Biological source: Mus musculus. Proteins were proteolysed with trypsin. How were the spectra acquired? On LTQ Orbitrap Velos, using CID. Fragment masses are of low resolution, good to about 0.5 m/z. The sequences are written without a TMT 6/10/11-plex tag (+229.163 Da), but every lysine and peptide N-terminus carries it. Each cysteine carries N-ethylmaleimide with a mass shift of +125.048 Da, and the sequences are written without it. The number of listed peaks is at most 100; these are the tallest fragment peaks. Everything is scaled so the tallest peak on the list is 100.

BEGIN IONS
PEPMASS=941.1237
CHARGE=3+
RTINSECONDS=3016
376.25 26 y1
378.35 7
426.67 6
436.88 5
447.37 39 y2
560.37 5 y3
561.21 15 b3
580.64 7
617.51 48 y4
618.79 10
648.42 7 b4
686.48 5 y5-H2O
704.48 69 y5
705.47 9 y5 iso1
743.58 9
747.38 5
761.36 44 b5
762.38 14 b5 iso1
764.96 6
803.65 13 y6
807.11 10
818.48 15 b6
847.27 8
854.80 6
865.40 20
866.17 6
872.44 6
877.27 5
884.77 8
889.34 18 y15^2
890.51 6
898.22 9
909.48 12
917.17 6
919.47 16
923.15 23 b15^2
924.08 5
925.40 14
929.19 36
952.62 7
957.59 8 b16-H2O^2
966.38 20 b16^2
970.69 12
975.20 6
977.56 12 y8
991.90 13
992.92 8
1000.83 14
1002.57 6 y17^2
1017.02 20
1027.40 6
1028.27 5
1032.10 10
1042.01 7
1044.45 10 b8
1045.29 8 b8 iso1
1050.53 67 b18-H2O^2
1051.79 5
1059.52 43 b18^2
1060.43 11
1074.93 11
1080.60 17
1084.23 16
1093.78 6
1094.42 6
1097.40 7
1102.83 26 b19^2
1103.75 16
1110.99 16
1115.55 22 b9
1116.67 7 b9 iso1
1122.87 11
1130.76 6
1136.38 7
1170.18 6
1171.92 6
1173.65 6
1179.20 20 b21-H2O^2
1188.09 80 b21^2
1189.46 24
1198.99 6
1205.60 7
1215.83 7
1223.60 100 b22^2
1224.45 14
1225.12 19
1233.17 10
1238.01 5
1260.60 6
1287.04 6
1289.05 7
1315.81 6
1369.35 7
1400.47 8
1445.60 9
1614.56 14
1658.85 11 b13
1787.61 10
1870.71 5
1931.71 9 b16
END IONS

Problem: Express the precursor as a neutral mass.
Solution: 2820.349 Da, the result of (m/z minus 1.00728) times 3.

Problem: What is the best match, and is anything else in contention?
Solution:
1. SEDSIGPEAGCEEEGSSVSGLAK (very high, 99%)

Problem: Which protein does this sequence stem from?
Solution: Clustered mitochondria protein homolog (Cluh, Q5SW19), residues 655 to 677.

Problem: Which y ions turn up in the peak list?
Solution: y1, y2, y3, y4, y5, y6, y8, y15 and y17.